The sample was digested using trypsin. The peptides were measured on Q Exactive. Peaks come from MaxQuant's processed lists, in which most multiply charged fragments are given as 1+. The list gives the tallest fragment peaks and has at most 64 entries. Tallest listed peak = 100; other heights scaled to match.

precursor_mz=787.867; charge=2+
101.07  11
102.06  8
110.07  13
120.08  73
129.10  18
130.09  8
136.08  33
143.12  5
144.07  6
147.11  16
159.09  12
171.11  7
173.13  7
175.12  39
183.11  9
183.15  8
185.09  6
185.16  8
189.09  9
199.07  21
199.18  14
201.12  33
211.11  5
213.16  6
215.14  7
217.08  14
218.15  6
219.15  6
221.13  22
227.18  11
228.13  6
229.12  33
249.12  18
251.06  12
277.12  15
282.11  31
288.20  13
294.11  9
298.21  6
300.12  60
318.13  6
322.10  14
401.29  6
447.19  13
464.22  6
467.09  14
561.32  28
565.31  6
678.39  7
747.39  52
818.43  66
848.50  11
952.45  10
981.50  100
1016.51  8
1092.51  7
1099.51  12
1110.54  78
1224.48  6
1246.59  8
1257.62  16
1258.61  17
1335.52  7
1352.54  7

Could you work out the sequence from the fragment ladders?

Precursor: m/z 787.867; charge: 2+; neutral mass: 1573.719 Da.

y ladder, starting at 19.018 for water plus a proton, read from the C-terminus:
y1 175.12: +156.10 = R
y2 288.20: +113.08 = L/I
y3 401.29: +113.09 = L/I
y4 561.32: +160.03 = C(+57.02)
y5 747.39: +186.07 = W
y6 818.43: +71.04 = A
y7 981.50: +163.07 = Y
y8 1110.54: +129.04 = E
y9 1257.62: +147.08 = F
From the final y ion to the whole peptide (MH+): 317.11 = a mass that would fit M + W

The b series goes from the N-terminus, and its starting value is a proton (1.007):
b2 217.08: +216.07 = a mass that would fit D + T, or E + S
b3 318.13: +101.05 = T

Result: {216.07}TFEYAWC[+57.0215]LLR, incomplete where a mass is shown. Leu and Ile weigh the same, so both are written L.

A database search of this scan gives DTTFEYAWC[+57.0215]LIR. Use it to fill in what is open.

DT weighs 216.075, for the gap of 216.07.
The whole peptide comes to 1573.724 Da, against 1573.719 measured.

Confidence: very high
Peak identities: 102.06 -> Imm-E | 120.08 -> Imm-F | 136.08 -> Imm-Y | 159.09 -> Imm-W | 175.12 -> y1 | 189.09 -> a2 | 199.07 -> b2-H2O | 199.18 -> int LI-CO | 217.08 -> b2 | 221.13 -> int TF-CO | 227.18 -> int LI | 249.12 -> int TF | 277.12 -> int FE | 288.20 -> y2 | 300.12 -> b3-H2O | 318.13 -> b3 | 401.29 -> y3 | 447.19 -> b4-H2O | 561.32 -> y4 | 747.39 -> y5 | 818.43 -> y6 | 981.50 -> y7 | 1110.54 -> y8 | 1257.62 -> y9